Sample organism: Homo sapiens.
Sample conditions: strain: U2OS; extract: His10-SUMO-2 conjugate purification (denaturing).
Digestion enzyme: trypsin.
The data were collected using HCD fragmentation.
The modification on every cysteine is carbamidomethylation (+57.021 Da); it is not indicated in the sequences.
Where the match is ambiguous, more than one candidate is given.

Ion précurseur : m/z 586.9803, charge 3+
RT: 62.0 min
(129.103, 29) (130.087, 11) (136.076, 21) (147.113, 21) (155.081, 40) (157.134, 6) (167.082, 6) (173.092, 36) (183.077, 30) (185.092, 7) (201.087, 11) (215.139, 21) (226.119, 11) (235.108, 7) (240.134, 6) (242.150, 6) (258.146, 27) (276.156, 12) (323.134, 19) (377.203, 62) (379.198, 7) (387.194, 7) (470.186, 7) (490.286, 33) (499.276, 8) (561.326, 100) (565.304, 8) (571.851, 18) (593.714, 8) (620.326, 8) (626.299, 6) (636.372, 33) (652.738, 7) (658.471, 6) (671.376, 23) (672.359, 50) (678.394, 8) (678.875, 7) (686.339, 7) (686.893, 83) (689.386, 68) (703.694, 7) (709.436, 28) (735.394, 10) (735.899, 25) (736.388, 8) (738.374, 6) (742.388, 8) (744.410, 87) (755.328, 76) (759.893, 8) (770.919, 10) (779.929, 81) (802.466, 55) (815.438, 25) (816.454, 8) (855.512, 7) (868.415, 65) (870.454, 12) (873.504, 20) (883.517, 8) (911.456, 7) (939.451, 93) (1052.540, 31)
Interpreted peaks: 129.103 (y_1-18); 130.087 (y_1-17); 147.113 (y_1); 173.092 (a_2); 183.077 (b_2-18); 201.087 (b_2); 215.139 (int. LT); 242.150 (int. LQ); 258.146 (y_2-18); 276.156 (y_2); 377.203 (y_3); 470.186 (b_5-18); 490.286 (y_4); 561.326 (y_5); 571.851 (y_10^2); 636.372 (y_11^2); 671.376 (y_6-18); 672.359 (y_6-17); 686.893 (y_12^2); 689.386 (y_6); 735.394 (y_13-18^2); 735.899 (y_13-17^2); 742.388 (b_14^2); 744.410 (y_13^2); 755.328 (b_7-18); 770.919 (y_14-18^2); 779.929 (y_14^2); 802.466 (y_7); 815.438 (y_15^2); 868.415 (b_8-18); 873.504 (y_8); 939.451 (b_9-18); 1052.540 (b_10-18)
ID: EAADTERLALQALTEK
Conf.: 0.99
PTMs: none
Chemical formula: C74H127N21O28
Precursor error: +1.8 ppm
Explained intensity: 81%
Organism: Homo sapiens
Measured neutral mass: 1757.919 Da